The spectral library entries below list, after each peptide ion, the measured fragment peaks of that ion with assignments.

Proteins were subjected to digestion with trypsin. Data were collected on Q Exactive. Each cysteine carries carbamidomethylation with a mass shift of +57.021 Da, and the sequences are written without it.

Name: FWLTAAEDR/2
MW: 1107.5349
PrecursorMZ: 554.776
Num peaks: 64
84.045 124 imm E-H2O
84.081 248
86.097 933 imm L/I
101.071 111
120.081 999 imm F
129.092 404
132.081 54
136.076 178
143.118 132
155.118 65
159.091 216 imm W
165.102 147
175.099 863
177.113 47
183.130 104
187.084 189
191.118 52
195.186 131
197.129 68
199.181 113
200.140 151
201.122 40
203.104 156
210.149 437
211.145 60
215.139 127
226.144 331
228.150 241
233.165 83
258.108 148
259.151 226
260.197 58
262.150 76
276.135 85
290.146 73 y2
293.195 218
306.160 283 a2
325.248 140
334.155 298 b2
337.213 530
339.166 37
342.274 97
344.194 45
354.239 75
361.219 60
422.301 53
434.301 53
440.312 108
452.312 505
453.343 55
470.334 112
474.304 115
490.225 59 y4
561.263 137 y5
621.372 141
633.398 67
662.310 388 y6
735.415 238
757.385 45 y7-H2O
775.394 473 y7
822.427 41
833.508 52
848.502 63
961.474 44 y8
P(correct): 0.99

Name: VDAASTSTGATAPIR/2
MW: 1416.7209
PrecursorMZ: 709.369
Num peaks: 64
101.071 357
120.081 222
129.056 280
129.102 414
131.071 493
147.112 321
149.081 428
157.096 147
159.112 132
167.092 92
169.093 111
175.119 275 y1
187.097 415
201.102 137
205.107 147
215.103 667 b2
218.150 268
223.117 206
225.114 140
241.126 128
257.159 86
258.109 238 internal DAA
285.155 624
286.140 757 b3
289.187 109
297.155 85
311.172 109
327.130 142
329.182 106 a4
339.166 86 b4-H2O
357.177 188 b4
368.229 154 y3-NH3
371.168 171
375.235 180
385.255 329 y3
390.234 108
426.198 90 b5-H2O
456.293 186 y4
476.282 115
513.269 84
557.340 235 y5
609.353 109
623.338 85
623.354 474
628.377 142 y6
647.337 142
685.399 653 y7
711.360 112
778.376 264
786.447 536 y8
837.459 89
844.476 92
873.479 854 y9
906.472 292
974.527 650 y10
1021.500 461
1025.538 245
1061.560 999 y11
1132.596 262 y12
1134.583 258
1203.636 125 y13
1319.663 335
1357.602 124
1418.728 817
P(correct): 0.99

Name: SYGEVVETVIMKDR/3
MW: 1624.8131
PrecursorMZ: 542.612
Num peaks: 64
120.081 87
129.101 60
136.075 356 imm Y
143.118 21
147.113 19
160.076 54
173.128 28 internal TV-CO
175.119 177 y1
178.086 142
184.073 21
185.165 28
187.071 149 internal GE
199.144 37 internal VV
199.180 64
201.123 83 internal TV
210.149 32
213.087 20
223.108 999 a2
227.175 72
229.118 71 internal EV
243.131 21
246.156 28
249.160 20
251.102 154 b2
258.145 30
265.165 34
268.165 24
281.152 47
286.140 183 internal GEV
290.146 30 y2
308.124 28 b3
312.155 27 internal VET-H2O
330.166 25 internal VET
385.208 31 internal GEVV
411.223 25
414.166 40
418.241 60 y3
458.310 25
496.266 49 y8++
505.277 29
511.433 62
538.335 24
547.321 27
549.281 128 y4
555.362 272
597.290 18
662.365 226 y5
668.444 50
671.419 63
674.382 20
742.456 66
745.420 59
761.434 135 y6
831.508 132
844.466 23 y7-H2O
855.541 25
858.503 87
862.482 336 y7
973.510 45
973.514 30 y8-H2O
991.524 398 y8
1090.593 267 y9
1189.661 70 y10
1375.725 97 y12
P(correct): 0.99